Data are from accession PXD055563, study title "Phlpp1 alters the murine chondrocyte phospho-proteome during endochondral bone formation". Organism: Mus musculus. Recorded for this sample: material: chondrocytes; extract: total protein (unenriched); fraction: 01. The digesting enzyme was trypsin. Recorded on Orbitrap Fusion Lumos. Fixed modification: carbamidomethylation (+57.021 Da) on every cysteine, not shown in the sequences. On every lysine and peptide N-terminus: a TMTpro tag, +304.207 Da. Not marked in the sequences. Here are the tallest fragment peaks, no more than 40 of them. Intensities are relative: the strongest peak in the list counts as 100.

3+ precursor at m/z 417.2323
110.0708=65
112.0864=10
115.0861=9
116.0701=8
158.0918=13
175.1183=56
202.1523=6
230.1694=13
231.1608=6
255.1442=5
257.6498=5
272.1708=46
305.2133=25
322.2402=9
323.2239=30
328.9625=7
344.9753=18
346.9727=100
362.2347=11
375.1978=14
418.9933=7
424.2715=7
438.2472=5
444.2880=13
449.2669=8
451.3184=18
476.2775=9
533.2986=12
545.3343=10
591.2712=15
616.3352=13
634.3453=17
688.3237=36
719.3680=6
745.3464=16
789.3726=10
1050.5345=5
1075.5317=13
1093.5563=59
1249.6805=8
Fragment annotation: y1 +R = 175.1183 | y3 +AE = 375.1978 | y5 +SE = 591.2712 | y6 +P = 688.3237 | y7 +T = 789.3726 | b1²⁺ +R = 231.1608 | b5²⁺ = 438.2472 | y1-NH3 = 158.0918 | b2-NH3 = 545.3343 | precursor = 1249.6805 | immonium R-NH3 = 112.0864 | cleaved tag = 305.2133
Top hit: RTPSEAER (very high)
Molecular formula: C45[13C]7H89N15[15N]2O18
Theoretical neutral mass: 1248.6747 Da
Error: +0.3 ppm
Intensity explained: 28%
Backbone bonds with an ion: 5 of 7
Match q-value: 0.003
Source protein: Numb-like protein (Numbl, O08919)
Location: 408-415
Protein's organism: Mus musculus